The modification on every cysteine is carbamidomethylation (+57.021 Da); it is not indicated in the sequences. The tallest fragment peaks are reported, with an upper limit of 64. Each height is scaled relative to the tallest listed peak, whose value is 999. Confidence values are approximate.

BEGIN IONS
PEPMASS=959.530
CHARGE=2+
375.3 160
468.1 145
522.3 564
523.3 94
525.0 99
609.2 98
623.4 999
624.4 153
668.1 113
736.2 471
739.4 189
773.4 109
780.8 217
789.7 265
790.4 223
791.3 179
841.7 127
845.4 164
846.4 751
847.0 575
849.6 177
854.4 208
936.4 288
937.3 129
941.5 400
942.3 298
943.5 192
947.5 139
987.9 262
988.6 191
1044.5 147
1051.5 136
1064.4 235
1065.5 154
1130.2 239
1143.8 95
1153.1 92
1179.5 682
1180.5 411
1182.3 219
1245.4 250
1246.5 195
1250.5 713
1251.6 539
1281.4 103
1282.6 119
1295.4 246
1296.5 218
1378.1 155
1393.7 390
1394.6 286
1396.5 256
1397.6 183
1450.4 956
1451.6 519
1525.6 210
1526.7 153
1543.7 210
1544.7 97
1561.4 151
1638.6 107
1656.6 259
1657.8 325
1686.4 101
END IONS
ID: LLLQGE(me)ADQSLLTFIDK
Match confidence: 90%
Mods: methylation on E6
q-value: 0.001
From protein: DNA-dependent protein kinase catalytic subunit (PRKDC, P78527)
Position in protein: 3051-3067
Organism: Homo sapiens
Observed mass: 1917.045 Da
Stretches of unproven order: D16-K17
Peak annotations: 375.3 y3, 522.3 y4, 623.4 y5, 736.2 y6, 849.6 y7, 936.4 y8, 1064.4 y9, 1179.5 y10, 1250.5 y11, 1393.7 y12, 1450.4 y13, 789.7 y14++, 846.4 y15++, 468.1 b4, 525.0 b5, 668.1 b6, 739.4 b7, 854.4 b8, 1182.3 b11, 1295.4 b12, 1396.5 b13, 1543.7 b14, 1656.6 b15, 1051.5 b10-H2O, 1525.6 b14-H2O, 1638.6 b15-H2O, 523.3 y4 M+1, 624.4 y5 M+1, 937.3 y8 M+1, 1065.5 y9 M+1, 1180.5 y10 M+1, 1251.6 y11 M+1, 1296.5 b12 M+1, 1394.6 y12 M+1, 1397.6 b13 M+1, 1451.6 y13 M+1, 1526.7 b14-H2O M+1, 1544.7 b14 M+1

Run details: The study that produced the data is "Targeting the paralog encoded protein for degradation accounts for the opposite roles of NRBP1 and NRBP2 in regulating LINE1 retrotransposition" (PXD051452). Sampled organism(s): Homo sapiens. Sample details: strain: MCF-7; material: cells; extract: immunoprecipitate, in-gel trypsin digest. Enzyme used for proteolysis: trypsin. Fragments were measured at unit resolution, so match them within 0.5 m/z.